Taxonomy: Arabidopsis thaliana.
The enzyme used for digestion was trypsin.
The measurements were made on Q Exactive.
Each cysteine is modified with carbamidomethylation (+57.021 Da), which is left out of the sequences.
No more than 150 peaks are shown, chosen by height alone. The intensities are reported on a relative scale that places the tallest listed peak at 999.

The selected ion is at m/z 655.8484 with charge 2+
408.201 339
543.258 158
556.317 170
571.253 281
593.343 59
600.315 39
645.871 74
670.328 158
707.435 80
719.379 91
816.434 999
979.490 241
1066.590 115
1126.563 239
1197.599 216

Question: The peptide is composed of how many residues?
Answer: 10 residues in total.

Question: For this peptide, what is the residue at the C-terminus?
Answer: Lysine, symbol K.

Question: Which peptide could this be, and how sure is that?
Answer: IAFYPYFYVK (prob. 99%)

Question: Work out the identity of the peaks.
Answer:
y4: 556.32
y5: 719.38
y6: 816.43
y7: 979.49
y8: 1126.56
y9: 1197.60
internal-FYPY: 571.25
internal-PYFYV: 670.33